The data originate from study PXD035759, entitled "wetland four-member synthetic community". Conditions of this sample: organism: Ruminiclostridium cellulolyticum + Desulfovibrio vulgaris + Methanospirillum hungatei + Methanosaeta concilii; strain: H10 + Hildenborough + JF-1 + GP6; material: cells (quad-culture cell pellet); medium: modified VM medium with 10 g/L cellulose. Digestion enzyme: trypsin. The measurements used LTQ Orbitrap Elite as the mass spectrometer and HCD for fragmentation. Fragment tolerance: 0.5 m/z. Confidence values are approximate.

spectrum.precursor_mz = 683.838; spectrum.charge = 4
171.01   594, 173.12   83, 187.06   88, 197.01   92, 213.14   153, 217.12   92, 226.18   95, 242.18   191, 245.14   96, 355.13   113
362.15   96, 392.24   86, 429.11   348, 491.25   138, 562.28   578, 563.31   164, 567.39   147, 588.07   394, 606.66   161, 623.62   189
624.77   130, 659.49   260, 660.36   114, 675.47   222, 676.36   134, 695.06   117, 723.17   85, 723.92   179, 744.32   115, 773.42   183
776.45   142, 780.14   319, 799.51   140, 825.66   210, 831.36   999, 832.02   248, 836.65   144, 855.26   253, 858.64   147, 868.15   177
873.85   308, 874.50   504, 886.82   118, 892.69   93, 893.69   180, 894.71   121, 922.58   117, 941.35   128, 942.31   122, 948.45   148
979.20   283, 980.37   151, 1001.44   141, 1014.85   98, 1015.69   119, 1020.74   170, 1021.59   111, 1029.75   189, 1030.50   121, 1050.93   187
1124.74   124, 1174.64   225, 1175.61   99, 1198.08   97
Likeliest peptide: LGAPFFAFHDRDIAPEGDTLAETNK 99%
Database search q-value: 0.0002
Taxon: Ruminiclostridium cellulolyticum
Order not shown by the fragments: P4-F6, A7-F8, H9-I13, P15-E16, G17-D18, T23-K25
Matched peaks:
171.01   594 <b2>, 173.12   83 <none>, 187.06   88 <none>, 197.01   92 <none>, 213.14   153 <none>, 217.12   92 <none>, 226.18   95 <none>, 242.18   191 <b3>, 245.14   96 <none>, 355.13   113 <none>
362.15   96 <y3>, 392.24   86 <none>, 429.11   348 <none>, 491.25   138 <y4>, 562.28   578 <y5>, 563.31   164 <y5 iso1>, 567.39   147 <none>, 588.07   394 <y11^2+>, 606.66   161 <none>, 623.62   189 <y12^2+>
624.77   130 <none>, 659.49   260 <none>, 660.36   114 <none>, 675.47   222 <y6>, 676.36   134 <none>, 695.06   117 <none>, 723.17   85 <none>, 723.92   179 <none>, 744.32   115 <none>, 773.42   183 <none>
776.45   142 <y7>, 780.14   319 <b14^2+>, 799.51   140 <none>, 825.66   210 <none>, 831.36   999 <y22^3+>, 832.02   248 <none>, 836.65   144 <none>, 855.26   253 <none>, 858.64   147 <none>, 868.15   177 <none>
873.85   308 <y24^3+>, 874.50   504 <none>, 886.82   118 <none>, 892.69   93 <none>, 893.69   180 <none>, 894.71   121 <none>, 922.58   117 <none>, 941.35   128 <y17^2+>, 942.31   122 <none>, 948.45   148 <y9>
979.20   283 <b18^2+>, 980.37   151 <none>, 1001.44   141 <none>, 1014.85   98 <none>, 1015.69   119 <none>, 1020.74   170 <b19-H2O^2+>, 1021.59   111 <none>, 1029.75   189 <b19^2+>, 1030.50   121 <none>, 1050.93   187 <y19^2+>
1124.74   124 <none>, 1174.64   225 <y11>, 1175.61   99 <y11 iso1>, 1198.08   97 <none>